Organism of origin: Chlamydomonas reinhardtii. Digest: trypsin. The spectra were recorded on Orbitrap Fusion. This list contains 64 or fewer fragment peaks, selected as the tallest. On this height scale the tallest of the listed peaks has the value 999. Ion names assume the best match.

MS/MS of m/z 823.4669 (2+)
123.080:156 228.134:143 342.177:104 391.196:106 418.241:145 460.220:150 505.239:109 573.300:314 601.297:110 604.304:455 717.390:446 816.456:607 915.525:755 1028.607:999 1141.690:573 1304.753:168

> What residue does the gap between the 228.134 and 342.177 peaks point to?
The residue matching the gap of 114.043 is asparagine (N), residue mass 114.043.

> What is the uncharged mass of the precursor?
1644.919 Da, which is the difference m/z − 1.00728 multiplied by 2.

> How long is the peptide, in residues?
16 amino acid residues.

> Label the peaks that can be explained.
b3 228.134 | b4 342.177 | internal-LNY 391.196 | y4 418.241 | b5 505.239 | b6-NH3 601.297 | y6 604.304 | y7 717.390 | y8 816.456 | y9 915.525 | y10 1028.607 | y11 1141.690 | y12 1304.753

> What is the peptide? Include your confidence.
GGLNYLLVVLGEGVSR
Probability: 99%
Alternative assignments: nothing close

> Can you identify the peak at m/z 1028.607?
m/z 1028.607 corresponds to y10, i.e. the last 10 residues (LVVLGEGVSR), charge 1+.

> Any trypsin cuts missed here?
No missed sites.

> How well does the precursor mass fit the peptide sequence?
The expected m/z is 823.4672, making the error -0.4 ppm.

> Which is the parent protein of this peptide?
Uncharacterized protein (CHLRE_06g278261v5, A8J8V1), residues 224 to 239.